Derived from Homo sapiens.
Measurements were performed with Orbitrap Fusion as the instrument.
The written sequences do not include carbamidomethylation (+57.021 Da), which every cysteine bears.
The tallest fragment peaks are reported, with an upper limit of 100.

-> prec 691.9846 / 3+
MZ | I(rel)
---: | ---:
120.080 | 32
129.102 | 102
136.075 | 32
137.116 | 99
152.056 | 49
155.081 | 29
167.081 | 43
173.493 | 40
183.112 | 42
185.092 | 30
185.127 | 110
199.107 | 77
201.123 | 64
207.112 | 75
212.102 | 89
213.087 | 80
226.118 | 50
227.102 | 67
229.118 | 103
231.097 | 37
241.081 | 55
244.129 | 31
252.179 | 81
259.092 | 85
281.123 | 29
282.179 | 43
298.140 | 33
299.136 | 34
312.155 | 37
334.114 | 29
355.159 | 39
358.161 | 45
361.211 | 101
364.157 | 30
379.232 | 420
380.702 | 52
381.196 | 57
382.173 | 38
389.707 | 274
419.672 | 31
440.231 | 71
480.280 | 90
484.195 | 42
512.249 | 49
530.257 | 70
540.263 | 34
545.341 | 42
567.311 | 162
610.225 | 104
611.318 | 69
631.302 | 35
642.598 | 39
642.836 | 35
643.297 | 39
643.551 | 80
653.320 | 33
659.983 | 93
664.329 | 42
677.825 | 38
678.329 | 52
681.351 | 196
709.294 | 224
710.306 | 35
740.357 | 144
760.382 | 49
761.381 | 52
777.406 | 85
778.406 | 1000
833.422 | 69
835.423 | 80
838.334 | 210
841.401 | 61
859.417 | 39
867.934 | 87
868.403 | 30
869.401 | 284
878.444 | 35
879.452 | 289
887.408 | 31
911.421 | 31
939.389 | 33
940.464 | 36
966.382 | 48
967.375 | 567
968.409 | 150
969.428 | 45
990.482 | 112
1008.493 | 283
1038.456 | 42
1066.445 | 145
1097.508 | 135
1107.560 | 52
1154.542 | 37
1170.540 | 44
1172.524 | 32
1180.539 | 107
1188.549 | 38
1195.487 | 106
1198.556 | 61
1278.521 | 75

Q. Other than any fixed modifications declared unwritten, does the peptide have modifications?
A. Yes: a heavy SILAC label on R1, phosphorylation on S2 and a heavy SILAC label on R17.

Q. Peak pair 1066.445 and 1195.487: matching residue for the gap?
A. A gap of 129.042 fits glutamate (E), residue mass 129.043.

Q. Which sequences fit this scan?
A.
- R(+10.01)S(+79.97)FEVEEVETPNSTPPR(+10.01) 0.99

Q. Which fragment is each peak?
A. 120.080 [imm(F)]; 185.127 [y1]; 199.107 [internal TP]; 201.123 [internal EV-CO]; 212.102 [internal PN]; 213.087 [internal ET-H2O]; 229.118 [internal EV]; 231.097 [internal ET]; 241.081 [internal EE-H2O]; 259.092 [internal EE]; 281.123 [internal PNS-H2O]; 282.179 [y2]; 299.136 [internal PNS]; 334.114 [b2]; 358.161 [internal EVE]; 379.232 [y3]; 380.702 [y7-H2O 2+]; 381.196 [y7-NH3 2+]; 389.707 [y7 2+]; 419.672 [b6 2+]; 440.231 [y8 2+]; 480.280 [y4]; 484.195 [b7 2+]; 512.249 [b4-H3PO4]; 567.311 [y5]; 610.225 [b4]; 611.318 [b5-H3PO4]; 664.329 [y6-NH3]; 681.351 [y6]; 709.294 [b5]; 710.306 [b5 isotope]; 740.357 [b6-H3PO4]; 761.381 [y7-NH3]; 778.406 [y7]; 838.334 [b6]; 869.401 [b7-H3PO4]; 879.452 [y8]; 939.389 [a7]; 967.375 [b7]; 990.482 [y9-H2O]; 1008.493 [y9]; 1038.456 [a8]; 1066.445 [b8]; 1097.508 [b9-H3PO4]; 1107.560 [y10]; 1195.487 [b9]; 1198.556 [b10-H3PO4]; 1278.521 [b10-H2O]

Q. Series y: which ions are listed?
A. y1, y2, y3, y4, y5, y6, y7, y8, y9 and y10.

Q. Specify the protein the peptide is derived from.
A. Septin-9 (SEPTIN9, Q9UHD8), residues 29 to 45.

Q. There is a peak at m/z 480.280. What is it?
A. Ion y4 is the peak at m/z 480.280: the last 4 residues (TPPR), charge 1+.

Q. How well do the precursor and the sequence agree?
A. A theoretical m/z of 691.9846 puts the error at 0.0 ppm.